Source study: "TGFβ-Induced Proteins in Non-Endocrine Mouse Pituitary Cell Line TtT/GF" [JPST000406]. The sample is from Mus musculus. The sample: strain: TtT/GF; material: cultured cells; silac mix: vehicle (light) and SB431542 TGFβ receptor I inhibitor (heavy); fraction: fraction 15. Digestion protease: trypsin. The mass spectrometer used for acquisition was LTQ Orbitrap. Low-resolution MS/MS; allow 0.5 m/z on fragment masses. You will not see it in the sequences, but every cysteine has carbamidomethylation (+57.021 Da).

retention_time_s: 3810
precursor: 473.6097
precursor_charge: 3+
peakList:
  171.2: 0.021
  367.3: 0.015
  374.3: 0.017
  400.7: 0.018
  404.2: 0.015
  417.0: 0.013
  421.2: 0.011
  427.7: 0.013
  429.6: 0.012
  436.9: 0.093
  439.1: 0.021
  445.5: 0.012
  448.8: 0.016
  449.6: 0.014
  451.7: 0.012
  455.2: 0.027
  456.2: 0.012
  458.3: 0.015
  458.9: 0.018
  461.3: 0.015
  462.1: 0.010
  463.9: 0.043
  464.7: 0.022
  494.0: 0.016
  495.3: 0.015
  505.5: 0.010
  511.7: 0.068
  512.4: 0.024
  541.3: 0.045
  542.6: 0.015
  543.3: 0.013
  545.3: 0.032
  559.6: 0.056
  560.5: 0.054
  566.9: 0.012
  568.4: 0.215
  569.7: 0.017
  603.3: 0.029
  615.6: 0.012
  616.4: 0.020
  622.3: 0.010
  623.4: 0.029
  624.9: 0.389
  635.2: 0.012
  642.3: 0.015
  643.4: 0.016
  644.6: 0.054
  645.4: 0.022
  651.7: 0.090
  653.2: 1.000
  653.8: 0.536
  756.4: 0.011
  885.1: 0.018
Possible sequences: {"IGILHENFQTLK(+6.02)": 0.99}
Modifications: a heavy SILAC label on K12
Molecular formula: C59[13C]6H105N17O18
Theoretical neutral mass: 1417.8025 Da
Error: +3.4 ppm
Matched intensity: 53%
Bond coverage: 3 of 11
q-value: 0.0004
Source protein: Cytoplasmic dynein 1 light intermediate chain 1 (Dync1li1, Q8R1Q8)
Protein positions: 333-344
Species: Mus musculus
Residues the ladder does not order: H5-K12
Explained peaks:
171.2,b(2)
511.7,y(8)^2
568.4,y(9)^2 or b(10)-H2O^2
624.9,y(10)^2
644.6,y(11)-H2O^2
653.2,y(11)^2